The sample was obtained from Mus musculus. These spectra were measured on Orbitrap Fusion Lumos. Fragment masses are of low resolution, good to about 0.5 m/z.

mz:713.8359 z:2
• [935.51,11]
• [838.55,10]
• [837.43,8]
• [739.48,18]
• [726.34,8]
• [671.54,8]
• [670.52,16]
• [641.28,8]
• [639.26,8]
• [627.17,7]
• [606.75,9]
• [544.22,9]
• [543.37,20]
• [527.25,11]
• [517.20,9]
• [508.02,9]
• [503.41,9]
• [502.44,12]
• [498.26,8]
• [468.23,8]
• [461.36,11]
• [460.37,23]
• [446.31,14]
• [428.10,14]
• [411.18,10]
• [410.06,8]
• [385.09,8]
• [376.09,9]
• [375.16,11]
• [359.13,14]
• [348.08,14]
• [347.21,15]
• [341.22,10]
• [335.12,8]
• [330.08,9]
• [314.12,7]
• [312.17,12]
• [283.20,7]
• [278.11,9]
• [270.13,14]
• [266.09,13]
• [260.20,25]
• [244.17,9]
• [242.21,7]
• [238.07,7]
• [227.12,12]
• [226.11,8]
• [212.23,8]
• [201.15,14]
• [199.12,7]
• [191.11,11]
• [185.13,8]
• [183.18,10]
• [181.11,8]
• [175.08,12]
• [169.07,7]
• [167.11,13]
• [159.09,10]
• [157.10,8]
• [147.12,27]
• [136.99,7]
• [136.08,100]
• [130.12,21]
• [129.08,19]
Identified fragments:
y1: 147.12
y2: 260.20
y4: 460.37
y1-17: 130.12
y1-18: 129.08
y7-98: 739.48
y6: 670.52
y3: 359.13
b2: 227.12
y9-98: 935.51
y3-18: 341.22
y8-98: 838.55
y7: 837.43
y6 13C: 671.54
y2-18: 242.21
a2: 199.12
Potential peptides:
* EPS(+79.97)PVS(+79.97)PITVLK (near certain)
Theoretical neutral mass: 1425.6558 Da
Error: +1.0 ppm
Share of listed intensity explained: 29%
Protein's organism: Mus musculus
Precursor neutral mass: 1425.657 Da
Order not shown by the fragments: E1-P2, S3-V5, P7-I8